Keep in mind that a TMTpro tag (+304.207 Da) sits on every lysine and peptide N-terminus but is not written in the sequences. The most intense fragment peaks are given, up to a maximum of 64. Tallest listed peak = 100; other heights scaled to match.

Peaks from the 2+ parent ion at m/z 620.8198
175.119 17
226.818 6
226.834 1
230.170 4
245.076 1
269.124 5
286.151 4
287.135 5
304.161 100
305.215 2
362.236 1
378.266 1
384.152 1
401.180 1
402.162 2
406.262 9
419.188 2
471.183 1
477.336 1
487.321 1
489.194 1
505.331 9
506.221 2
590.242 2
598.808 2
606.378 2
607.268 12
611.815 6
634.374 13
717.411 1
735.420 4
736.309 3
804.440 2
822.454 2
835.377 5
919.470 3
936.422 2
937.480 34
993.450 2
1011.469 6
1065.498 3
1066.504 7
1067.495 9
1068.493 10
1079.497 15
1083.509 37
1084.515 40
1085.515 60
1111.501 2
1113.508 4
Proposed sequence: TVETSDER
Posterior probability: 99%
Not ruled out: -
PTMs: only the fixed ones | Chemical formula: C44[13C]7H86N12[15N]2O21 | Calculated mass: 1239.6268 Da | Precursor error: -1.4 ppm | Share of listed intensity explained: 53% | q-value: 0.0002 | Neutral mass: 1239.625 Da | Stretches of unproven order: none
Assignments:
304.161 y2
937.480 b6
175.119 y1
634.374 b3
607.268 y5
406.262 b1
505.331 b2
611.815 parent-H2O++
835.377 y7
287.135 y2-NH3
735.420 b4
286.151 y2-H2O
919.470 b6-H2O
736.309 y6
402.162 y3-NH3
822.454 b5
305.215 tag ion
506.221 y4
804.440 b5-H2O
590.242 y5-NH3
606.378 a3
419.188 y3
378.266 a1
717.411 b4-H2O
477.336 a2
245.076 internal DE
489.194 y4-NH3
487.321 b2-H2O
401.180 y3-H2O

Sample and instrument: Enzyme: trypsin. Instrument for these spectra: Orbitrap Fusion Lumos.